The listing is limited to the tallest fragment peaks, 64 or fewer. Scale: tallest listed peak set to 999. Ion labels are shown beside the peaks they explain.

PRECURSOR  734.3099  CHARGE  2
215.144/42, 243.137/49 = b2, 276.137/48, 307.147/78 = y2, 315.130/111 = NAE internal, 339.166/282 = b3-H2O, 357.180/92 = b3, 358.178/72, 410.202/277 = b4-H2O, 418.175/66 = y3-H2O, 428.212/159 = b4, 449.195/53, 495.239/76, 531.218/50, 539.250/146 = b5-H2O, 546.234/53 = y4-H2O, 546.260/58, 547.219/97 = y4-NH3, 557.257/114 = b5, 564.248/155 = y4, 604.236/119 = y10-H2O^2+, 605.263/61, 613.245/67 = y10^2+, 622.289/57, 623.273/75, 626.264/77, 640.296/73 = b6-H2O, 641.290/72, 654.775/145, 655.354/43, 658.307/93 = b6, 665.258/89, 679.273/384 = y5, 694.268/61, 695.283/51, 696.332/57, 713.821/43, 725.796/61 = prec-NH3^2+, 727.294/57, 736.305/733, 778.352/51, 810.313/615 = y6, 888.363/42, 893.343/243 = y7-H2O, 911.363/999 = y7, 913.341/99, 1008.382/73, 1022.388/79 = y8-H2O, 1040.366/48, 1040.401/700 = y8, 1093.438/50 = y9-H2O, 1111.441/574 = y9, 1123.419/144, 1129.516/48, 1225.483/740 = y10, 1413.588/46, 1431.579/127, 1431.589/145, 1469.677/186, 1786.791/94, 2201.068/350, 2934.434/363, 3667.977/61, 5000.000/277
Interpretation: EINAETMDQEC(cam)K [high, 99%]
Chemical formula: C57H94N16O25S2
Monoisotopic mass: 1466.6017 Da
Precursor error: +2.4 ppm
Intensity explained: 61%
Observed mass: 1466.605 Da
Residues the ladder does not order: E1-I2, Q9-E10, C11-K12

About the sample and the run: The sample is from Adineta vaga. Proteins were cut into peptides with trypsin. Mass spectrometer used: timsTOF Pro.